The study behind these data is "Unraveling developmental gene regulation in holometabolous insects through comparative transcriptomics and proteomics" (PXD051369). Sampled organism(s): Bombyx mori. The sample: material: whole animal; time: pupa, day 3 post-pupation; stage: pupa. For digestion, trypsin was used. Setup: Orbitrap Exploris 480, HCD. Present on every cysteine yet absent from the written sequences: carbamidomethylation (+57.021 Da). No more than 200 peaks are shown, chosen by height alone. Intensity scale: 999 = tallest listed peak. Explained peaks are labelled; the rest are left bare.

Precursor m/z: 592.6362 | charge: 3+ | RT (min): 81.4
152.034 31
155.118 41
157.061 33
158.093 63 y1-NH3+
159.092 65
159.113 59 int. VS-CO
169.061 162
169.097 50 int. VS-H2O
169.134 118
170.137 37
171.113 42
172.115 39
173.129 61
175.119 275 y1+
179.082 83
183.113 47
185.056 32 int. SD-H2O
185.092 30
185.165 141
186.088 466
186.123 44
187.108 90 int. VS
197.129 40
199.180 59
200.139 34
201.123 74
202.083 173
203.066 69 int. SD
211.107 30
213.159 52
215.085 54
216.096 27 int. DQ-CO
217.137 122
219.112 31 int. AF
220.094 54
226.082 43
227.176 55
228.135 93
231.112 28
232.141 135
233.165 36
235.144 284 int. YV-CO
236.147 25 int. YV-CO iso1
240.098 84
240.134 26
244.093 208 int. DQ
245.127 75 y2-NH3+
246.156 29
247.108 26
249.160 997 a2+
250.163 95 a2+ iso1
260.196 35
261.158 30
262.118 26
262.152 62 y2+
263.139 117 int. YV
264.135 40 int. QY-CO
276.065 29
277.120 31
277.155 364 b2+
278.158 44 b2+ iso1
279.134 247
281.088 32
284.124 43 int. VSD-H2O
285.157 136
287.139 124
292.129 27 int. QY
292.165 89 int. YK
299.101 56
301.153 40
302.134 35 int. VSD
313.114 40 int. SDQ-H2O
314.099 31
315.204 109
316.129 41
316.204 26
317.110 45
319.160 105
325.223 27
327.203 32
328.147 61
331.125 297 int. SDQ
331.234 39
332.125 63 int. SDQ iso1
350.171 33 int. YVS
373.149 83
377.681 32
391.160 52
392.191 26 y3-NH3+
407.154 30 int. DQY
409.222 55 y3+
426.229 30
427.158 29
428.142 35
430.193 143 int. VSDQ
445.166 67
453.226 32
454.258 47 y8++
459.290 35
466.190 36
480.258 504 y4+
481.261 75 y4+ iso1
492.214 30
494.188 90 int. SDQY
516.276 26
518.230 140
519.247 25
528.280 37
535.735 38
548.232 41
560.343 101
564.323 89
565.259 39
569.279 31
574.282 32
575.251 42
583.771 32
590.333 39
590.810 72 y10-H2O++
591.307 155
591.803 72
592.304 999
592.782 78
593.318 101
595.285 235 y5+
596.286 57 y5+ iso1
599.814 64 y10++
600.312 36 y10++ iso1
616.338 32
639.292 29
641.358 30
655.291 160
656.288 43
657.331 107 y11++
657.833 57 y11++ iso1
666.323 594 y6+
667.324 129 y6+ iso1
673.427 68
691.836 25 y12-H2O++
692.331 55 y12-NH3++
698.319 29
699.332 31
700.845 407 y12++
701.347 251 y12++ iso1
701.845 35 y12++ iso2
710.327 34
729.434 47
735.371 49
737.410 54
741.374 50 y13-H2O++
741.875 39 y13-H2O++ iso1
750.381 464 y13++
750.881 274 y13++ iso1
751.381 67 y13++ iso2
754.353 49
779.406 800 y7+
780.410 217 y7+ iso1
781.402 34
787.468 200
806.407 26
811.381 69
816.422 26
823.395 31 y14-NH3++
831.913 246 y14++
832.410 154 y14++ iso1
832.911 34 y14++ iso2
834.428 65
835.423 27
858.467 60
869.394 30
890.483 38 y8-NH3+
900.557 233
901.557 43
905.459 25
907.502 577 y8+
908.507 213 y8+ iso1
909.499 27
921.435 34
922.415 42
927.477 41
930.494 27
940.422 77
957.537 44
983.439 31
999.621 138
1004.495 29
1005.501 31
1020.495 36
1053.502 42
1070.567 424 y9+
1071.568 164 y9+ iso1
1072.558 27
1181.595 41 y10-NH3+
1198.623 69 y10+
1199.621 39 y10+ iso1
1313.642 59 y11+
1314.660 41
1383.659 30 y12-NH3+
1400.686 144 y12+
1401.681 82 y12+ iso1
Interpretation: IYVSDQYKLADAFSR
Confidence: almost certain, 99%
Next best: none found
Modifications: none
Theoretical neutral mass: 1774.8890 Da
Mass error: -1.3 ppm
Source protein: Antichymotrypsin-1 (Q03383)
Measured neutral mass: 1774.887 Da
Another precursor seems to contribute: GQVLNLTQALK [z=2] - 186.088: b2+, 260.196: y2+, 285.157: b3+, 331.234: y3+, 459.290: y4+, 560.343: y5+, 673.427: y6+, 787.468: y7+, 900.557: y8+, 999.621: y9+